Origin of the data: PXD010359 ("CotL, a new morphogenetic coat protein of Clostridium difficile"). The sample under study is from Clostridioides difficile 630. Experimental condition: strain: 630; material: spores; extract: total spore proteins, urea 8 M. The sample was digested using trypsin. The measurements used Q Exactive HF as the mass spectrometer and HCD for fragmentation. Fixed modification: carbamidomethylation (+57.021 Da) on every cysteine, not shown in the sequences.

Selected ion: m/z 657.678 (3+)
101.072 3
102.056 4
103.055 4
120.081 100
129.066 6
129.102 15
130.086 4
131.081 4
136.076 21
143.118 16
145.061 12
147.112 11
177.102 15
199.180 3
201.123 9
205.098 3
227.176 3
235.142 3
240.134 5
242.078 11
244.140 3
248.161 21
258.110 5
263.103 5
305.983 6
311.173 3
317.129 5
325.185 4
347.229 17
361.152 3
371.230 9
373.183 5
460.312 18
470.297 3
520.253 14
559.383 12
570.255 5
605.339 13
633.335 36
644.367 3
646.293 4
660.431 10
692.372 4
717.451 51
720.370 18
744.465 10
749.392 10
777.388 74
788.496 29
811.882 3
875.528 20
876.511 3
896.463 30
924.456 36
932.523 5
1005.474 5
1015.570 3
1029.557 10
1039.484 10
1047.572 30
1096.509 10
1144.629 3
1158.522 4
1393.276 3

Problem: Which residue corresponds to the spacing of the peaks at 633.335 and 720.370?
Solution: Subtraction gives 87.035, which matches the residue mass of serine (S) (87.032).

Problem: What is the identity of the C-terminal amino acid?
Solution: That is lysine (K).

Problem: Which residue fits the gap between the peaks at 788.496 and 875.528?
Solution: Observed difference: 87.032. Matching residue: serine (S). Residue mass: 87.032.

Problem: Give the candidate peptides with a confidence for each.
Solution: SREFISGFN[Deamidated]GSAGTVIVTK
Reliability: confident

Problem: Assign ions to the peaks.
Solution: 147.11 y1, 248.16 y2, 347.23 y3, 460.31 y4, 559.38 y5, 660.43 y6, 717.45 y7, 788.50 y8, 875.53 y9, 1047.57 y11, 244.14 b2, 373.18 b3, 520.25 b4, 633.34 b5, 720.37 b6, 777.39 b7, 924.46 b8, 1039.48 b9, 1096.51 b10, 129.10 y1-H2O, 130.09 y1-NH3, 1029.56 y11-H2O, 605.34 a5, 692.37 a6, 749.39 a7, 896.46 a8, 101.07 int. AG-CO, 129.07 int. AG, 145.06 int. SG, 177.10 int. GF-CO, 201.12 int. IS, 205.10 int. GF, 263.10 int. FN[Deamidated], 371.23 int. GTVI, 102.06 imm E, 120.08 imm F

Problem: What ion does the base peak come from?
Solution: m/z 120.081 represents imm F, namely the immonium ion of phenylalanine.